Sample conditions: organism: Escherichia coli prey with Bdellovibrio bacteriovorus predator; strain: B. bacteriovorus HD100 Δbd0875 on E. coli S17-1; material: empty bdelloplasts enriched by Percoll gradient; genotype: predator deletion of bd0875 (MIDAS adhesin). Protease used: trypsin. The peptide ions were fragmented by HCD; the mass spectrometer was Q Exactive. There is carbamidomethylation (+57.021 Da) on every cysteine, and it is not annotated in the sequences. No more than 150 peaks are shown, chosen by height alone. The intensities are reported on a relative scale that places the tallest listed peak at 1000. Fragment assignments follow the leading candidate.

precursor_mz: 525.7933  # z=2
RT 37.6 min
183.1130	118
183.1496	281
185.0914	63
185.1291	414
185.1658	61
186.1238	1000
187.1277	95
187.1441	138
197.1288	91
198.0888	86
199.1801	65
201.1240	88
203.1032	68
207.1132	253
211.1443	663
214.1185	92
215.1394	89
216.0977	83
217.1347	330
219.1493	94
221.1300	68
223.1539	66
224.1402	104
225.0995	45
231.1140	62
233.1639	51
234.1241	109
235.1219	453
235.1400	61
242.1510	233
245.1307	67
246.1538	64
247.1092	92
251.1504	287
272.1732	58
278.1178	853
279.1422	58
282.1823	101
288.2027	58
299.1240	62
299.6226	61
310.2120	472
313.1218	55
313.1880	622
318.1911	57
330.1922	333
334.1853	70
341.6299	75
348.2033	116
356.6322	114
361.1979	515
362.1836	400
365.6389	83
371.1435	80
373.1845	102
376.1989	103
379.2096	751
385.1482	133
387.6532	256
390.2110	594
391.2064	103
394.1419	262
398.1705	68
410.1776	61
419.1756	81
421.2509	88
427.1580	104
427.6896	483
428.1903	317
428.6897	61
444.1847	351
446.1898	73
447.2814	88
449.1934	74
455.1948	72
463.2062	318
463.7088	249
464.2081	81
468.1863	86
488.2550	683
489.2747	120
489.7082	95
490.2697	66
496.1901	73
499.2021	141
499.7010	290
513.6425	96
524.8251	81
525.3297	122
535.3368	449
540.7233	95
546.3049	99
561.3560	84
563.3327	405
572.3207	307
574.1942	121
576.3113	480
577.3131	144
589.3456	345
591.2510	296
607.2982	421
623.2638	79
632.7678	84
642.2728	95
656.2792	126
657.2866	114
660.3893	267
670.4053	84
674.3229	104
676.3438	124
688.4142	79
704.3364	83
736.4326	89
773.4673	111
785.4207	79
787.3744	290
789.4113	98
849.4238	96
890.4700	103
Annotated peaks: 278.1178 y2+; 488.2550 y4+; 313.1880 b3+; 535.3368 a5+; 185.1291 b2+; 563.3327 b5+; 660.3893 b6+; 773.4673 b7+; 391.2064 y3+; 546.3049 b5-NH3+; 849.4238 y7-NH3+; 490.2697 y8++
Possible identities:
* AIQLHPLVC | very strong
Calculated mass: 1049.5692 Da | Mass error: +2.7 ppm | Measured neutral mass: 1049.572 Da | Order taken from the database: L4-H5, V8-C9